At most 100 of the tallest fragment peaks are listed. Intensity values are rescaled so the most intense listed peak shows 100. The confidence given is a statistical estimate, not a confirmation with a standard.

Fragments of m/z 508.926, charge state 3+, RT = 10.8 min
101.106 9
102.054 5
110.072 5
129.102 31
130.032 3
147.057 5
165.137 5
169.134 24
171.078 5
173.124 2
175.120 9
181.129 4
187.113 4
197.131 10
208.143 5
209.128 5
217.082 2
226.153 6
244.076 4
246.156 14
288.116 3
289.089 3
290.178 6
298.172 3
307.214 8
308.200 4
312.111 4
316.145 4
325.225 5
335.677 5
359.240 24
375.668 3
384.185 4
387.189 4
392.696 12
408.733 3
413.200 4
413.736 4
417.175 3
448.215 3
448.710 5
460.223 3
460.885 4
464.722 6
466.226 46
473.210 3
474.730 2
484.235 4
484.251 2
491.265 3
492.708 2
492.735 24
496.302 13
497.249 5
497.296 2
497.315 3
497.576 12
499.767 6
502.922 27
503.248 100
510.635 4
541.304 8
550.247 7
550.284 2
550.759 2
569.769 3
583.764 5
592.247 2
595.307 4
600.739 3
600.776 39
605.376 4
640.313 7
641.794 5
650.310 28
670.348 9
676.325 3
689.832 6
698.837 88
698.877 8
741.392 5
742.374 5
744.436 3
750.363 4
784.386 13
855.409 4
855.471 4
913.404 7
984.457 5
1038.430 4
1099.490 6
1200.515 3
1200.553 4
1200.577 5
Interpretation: KPVTDAENC(pam)HLAR, highly likely, 90%
Modified residues: propionamide on C9
Monoisotopic mass: 1523.7515 Da
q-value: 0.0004
Precursor neutral mass: 1523.756 Da
Residues whose order the peaks leave open: A6-E7
Peaks accounted for: a1 = 101.106, imm. E = 102.054, imm. H = 110.072, y1 = 175.120, b2-H2O = 208.143, b2-NH3 = 209.128, int. TD = 217.082, b2 = 226.153, y2 = 246.156, b3-H2O = 307.214, b3-NH3 = 308.200, int. C(pam)H = 312.111, b3 = 325.225, y5++ = 335.677, y3 = 359.240, y6-NH3++ = 384.185, int. VTDA = 387.189, y6++ = 392.696, int. PVTD = 413.200, y7-H2O++ = 448.215, y7-NH3++ = 448.710, y12+++ = 466.226, y8++ = 492.735, y4 = 496.302, precursor-H2O+++ = 502.922, precursor-NH3+++ = 503.248, b5 = 541.304, y9++ = 550.247, b10++ = 583.764, b6-NH3 = 595.307, y10++ = 600.776, b11++ = 640.313, y11-NH3++ = 641.794, y11++ = 650.310, y5 = 670.348, y12-H2O++ = 689.832, y12++ = 698.837, b7 = 741.392, y6 = 784.386, b8 = 855.409, y8 = 984.457, y9 = 1099.490, y10 = 1200.553

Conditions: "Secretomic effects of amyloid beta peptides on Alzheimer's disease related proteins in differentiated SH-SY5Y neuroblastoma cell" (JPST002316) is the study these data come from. The material is from Homo sapiens. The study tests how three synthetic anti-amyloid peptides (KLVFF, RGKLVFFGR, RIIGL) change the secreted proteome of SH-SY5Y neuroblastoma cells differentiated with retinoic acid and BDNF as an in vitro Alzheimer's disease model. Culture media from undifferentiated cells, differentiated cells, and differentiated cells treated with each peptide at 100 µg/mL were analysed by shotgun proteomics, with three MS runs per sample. The sample: strain: SH-SY5Y; material: culture medium (secretome); differentiation: retinoic acid and BDNF; treatment: none; medium: DMEM with 10% FBS; method: nanoLC ZenoTOF 7600 DDA. Digested with trypsin. The fragments were produced by HCD.